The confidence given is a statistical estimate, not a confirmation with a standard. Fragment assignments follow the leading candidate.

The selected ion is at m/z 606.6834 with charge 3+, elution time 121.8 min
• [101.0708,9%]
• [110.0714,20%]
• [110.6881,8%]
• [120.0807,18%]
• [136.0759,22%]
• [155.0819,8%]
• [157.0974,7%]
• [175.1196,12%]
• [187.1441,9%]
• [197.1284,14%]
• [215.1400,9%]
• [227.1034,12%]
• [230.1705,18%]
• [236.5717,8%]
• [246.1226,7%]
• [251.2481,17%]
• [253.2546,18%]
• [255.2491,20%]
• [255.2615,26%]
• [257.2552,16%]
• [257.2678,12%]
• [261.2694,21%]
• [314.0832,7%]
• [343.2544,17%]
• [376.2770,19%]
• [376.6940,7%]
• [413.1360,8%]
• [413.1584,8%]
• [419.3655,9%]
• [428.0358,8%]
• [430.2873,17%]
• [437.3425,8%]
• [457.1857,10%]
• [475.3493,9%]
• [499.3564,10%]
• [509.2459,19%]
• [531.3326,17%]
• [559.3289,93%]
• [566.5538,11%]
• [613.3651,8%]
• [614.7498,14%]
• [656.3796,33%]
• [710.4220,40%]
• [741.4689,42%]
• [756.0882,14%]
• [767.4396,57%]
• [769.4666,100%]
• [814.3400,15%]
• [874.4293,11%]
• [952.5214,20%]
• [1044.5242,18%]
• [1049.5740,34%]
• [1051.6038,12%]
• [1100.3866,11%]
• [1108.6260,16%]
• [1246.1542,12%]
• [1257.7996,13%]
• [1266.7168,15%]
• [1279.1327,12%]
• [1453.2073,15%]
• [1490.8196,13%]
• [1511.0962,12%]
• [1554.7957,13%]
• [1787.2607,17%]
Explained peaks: 175.1196 is y1; 613.3651 is y5; 710.4220 is y6; 767.4396 is y7; 952.5214 is y9; 1049.5740 is y10; 343.2544 is b1; 430.2873 is b2; 559.3289 is b3; 656.3796 is b4; 769.4666 is b5; 1051.6038 is b8; 1108.6260 is b9; 531.3326 is a3; 741.4689 is a5; 155.0819 is internal PG; 227.1034 is internal EP; 101.0708 is imm. Q; 230.1705 is intact tag
Matches: {"(tmt)-ISEPLPGQGPPELVR": 0.99}
Modifications: a TMT 6/10/11-plex tag on the N-terminus; Formula: C79[13C]4H137N20[15N]O24; Calculated monoisotopic mass: 1817.0250 Da; Species: Mytilus galloprovincialis; Observed mass: 1817.028 Da; Order taken from the database: G7-Q8, P11-V14

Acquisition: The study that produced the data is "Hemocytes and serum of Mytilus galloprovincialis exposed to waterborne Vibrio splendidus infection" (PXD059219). Material from Mytilus galloprovincialis was analysed. Experimental condition: run type: fraction series; material: hemocytes; tmt mix: 5 control and 5 Vibrio splendidus infected pools; fraction: high pH fraction 4. Cleaved with trypsin. The peptides were measured on LTQ Orbitrap Elite.